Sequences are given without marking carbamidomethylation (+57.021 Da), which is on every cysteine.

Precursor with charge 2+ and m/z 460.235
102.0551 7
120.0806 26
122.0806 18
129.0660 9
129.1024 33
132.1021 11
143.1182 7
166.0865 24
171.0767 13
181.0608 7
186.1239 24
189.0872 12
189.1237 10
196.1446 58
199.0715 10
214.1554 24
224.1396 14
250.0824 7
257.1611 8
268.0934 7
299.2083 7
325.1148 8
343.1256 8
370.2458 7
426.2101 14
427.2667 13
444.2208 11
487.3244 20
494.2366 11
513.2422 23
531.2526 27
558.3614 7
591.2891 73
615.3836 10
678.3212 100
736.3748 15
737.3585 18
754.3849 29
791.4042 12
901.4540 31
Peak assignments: y1 166.0865; y4 494.2366; y5 591.2891; y6 678.3212; y7 791.4042; b7 754.3849; b2-H2O 224.1396; b7-H2O 736.3748; b7-NH3 737.3585; a2 214.1554; internal-PRGD 426.2101; imm. F 120.0806
Rank 1: QLSPRGDF
Confidence in the match: very high
Calculated mass: 918.4559 Da
Cleavages seen: 5 of 7
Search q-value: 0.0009
Source protein: Eukaryotic translation initiation factor 3 subunit I (eif-3.I, Q965S8)
Organism: Caenorhabditis elegans
Observed mass: 918.455 Da
Order not fixed by the main ion series: R5-D7

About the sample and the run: organism=Caenorhabditis elegans. Sample details: strain: syp-4::ha(ie29); gfp::cosa-1(meIs8); genotype: HA-tagged SYP-4, GFP-tagged COSA-1; material: meiotic nuclei from germline; time: young adult (48 hours after L1); medium: peptone-enriched nematode growth medium with E. coli OP50; treatment: bait: anti-HA antibody (SYP-4::HA); extract: anti-HA immunoprecipitation, in-gel digestion. Protease for the digest: chymotrypsin.